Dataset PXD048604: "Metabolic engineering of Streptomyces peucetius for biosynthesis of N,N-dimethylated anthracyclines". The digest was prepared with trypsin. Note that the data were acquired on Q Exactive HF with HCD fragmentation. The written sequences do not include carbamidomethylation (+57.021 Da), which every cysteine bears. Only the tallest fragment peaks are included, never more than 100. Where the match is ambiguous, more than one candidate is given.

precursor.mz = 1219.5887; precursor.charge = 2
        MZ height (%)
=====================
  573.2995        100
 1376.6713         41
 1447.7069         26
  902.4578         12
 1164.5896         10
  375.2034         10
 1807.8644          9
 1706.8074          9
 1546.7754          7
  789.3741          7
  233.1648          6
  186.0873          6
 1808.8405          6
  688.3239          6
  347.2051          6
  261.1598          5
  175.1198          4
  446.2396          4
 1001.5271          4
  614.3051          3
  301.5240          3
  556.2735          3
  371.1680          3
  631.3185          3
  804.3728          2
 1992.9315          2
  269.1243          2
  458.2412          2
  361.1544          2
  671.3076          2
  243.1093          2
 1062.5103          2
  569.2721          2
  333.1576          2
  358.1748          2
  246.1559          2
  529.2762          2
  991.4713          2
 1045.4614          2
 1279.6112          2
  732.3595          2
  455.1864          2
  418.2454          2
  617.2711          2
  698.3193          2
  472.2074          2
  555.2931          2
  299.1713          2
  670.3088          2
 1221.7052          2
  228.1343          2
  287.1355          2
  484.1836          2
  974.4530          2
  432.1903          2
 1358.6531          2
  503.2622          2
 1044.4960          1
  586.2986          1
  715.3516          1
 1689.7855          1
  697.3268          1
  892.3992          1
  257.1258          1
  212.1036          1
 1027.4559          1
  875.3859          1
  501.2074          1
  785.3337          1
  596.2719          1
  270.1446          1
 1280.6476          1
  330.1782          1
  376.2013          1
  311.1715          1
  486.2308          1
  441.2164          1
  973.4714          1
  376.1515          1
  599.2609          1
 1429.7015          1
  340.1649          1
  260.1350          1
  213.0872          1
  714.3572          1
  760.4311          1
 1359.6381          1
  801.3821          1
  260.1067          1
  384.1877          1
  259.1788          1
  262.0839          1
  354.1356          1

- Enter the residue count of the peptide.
  Length: 22 residues.

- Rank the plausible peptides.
  FLNAGQTCVAPDYVLTDPETAR (0.99)

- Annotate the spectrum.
  175.1198 y1, 246.1559 y2, 347.2051 y3, 573.2995 y5, 688.3239 y6, 789.3741 y7, 902.4578 y8, 1001.5271 y9, 1164.5896 y10, 1279.6112 y11, 1376.6713 y12, 1447.7069 y13, 1546.7754 y14, 1706.8074 y15, 1807.8644 y16, 1992.9315 y18, 261.1598 b2, 375.2034 b3, 446.2396 b4, 503.2622 b5, 631.3185 b6, 892.3992 b8, 991.4713 b9, 1062.5103 b10, 330.1782 y3-NH3, 555.2931 y5-H2O, 556.2735 y5-NH3, 1358.6531 y12-H2O, 1359.6381 y12-NH3, 1429.7015 y13-H2O, 1689.7855 y15-NH3, 358.1748 b3-NH3, 486.2308 b5-NH3, 714.3572 b7-H2O, 1044.4960 b10-H2O, 233.1648 a2, 418.2454 a4, 186.0873 internal NA, 213.0872 internal PD, 228.1343 internal LN, 243.1093 internal NAG, 257.1258 internal AGQ, 260.1067 internal CV, 262.0839 internal TC, 269.1243 internal GQT-H2O, 287.1355 internal GQT, 299.1713 internal LNA, 361.1544 internal TCV, 371.1680 internal NAGQ, 376.1515 internal PDY, 432.1903 internal TCVA